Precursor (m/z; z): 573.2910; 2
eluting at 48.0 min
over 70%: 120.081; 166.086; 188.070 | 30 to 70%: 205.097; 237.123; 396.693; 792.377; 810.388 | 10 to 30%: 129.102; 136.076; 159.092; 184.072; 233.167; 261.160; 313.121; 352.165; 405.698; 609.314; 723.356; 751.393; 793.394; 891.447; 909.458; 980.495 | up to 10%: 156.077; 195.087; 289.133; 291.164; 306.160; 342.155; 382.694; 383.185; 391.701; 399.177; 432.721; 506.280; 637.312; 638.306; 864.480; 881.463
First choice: GHFGPINSVAF
Confidence: 99%
Modified residues: none | Formula: C54H76N14O14 | Calculated monoisotopic mass: 1144.5665 Da | Precursor error: +0.8 ppm | Intensity explained: 61% | Bonds covered: 8 of 10 | Precursor neutral mass: 1144.567 Da
Fragment ions:
  166.09 y1+
  237.12 y2+
  195.09 b2+
  342.16 b3+
  399.18 b4+
  609.31 b6+
  723.36 b7+
  810.39 b8+
  405.70 b8++
  909.46 b9+
  980.50 b10+
  792.38 b8-H2O+
  396.69 b8-H2O++
  891.45 b9-H2O+
  881.46 a9+
  205.10 int FG
  120.08 imm(F)

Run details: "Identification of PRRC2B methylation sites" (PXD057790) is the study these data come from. The sample is from Homo sapiens. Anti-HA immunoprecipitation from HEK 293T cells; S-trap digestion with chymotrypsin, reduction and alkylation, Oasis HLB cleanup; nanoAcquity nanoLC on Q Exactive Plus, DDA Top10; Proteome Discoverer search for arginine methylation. Sample details: strain: HEK 293T; extract: chymotrypsin digest. Peptides were produced with chymotrypsin as the protease. Which fragmentation method? HCD.